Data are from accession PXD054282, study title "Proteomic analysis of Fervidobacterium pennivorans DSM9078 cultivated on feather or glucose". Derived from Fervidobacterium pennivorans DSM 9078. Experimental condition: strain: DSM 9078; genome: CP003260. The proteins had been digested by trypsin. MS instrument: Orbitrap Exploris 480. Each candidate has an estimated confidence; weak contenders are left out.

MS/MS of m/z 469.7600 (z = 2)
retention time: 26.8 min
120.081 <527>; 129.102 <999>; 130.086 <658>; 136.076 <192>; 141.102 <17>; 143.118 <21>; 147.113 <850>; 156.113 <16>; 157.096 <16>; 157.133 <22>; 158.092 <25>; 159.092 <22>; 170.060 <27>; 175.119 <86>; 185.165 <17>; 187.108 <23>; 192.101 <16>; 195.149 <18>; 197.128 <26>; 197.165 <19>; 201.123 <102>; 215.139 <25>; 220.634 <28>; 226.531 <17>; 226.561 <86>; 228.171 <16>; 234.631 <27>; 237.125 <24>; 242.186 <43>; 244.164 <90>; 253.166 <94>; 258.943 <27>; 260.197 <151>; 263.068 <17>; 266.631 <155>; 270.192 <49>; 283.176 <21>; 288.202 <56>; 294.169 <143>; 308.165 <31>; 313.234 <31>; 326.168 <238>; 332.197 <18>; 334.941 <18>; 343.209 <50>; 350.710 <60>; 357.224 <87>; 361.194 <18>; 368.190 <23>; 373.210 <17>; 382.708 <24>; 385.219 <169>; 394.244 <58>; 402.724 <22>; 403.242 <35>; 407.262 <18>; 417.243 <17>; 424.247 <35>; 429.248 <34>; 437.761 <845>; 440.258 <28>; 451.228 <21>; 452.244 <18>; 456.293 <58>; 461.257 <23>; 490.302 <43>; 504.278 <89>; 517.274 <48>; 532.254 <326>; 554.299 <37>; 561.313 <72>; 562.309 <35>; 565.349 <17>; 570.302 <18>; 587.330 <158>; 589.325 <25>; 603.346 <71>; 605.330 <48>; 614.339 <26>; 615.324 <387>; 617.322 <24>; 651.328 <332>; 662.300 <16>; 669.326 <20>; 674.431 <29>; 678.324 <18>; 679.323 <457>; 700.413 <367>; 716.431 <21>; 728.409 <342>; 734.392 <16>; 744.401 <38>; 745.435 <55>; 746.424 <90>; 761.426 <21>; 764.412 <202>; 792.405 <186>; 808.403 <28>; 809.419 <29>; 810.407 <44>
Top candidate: IRDM[+15.9949]FLK
Est. probability: 99%
Mods: oxidation on M4 | Molecular formula: C42H71N11O11S | Monoisotopic mass: 937.5055 Da | Precursor error: -0.1 ppm | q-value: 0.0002 | Taxon: Fervidobacterium pennivorans | Measured neutral mass: 937.505 Da | Order not shown by the fragments: I1-R2
Peak annotations: y1 at 147.11 | y2 at 260.20 | y3 at 407.26 | y4 at 554.30 | y5 at 669.33 | b2 at 270.19 | b3 at 385.22 | b4 at 532.25 | b4(2+) at 266.63 | b5 at 679.32 | b6 at 792.41 | y1-18 at 129.10 | y1-17 at 130.09 | y2-18 at 242.19 | y4-64 at 490.30 | y5-64 at 605.33 | y6-64 at 761.43 | y6-17 at 808.40 | b2-17 at 253.17 | b3-17 at 368.19 | b5-64 at 615.32 | b5-17 at 662.30 | b6-64 at 728.41 | a3 at 357.22 | a5 at 651.33 | a6 at 764.41 | precursor-64(2+) at 437.76 | int(DM[+15.9949]) at 263.07 | Imm-F at 120.08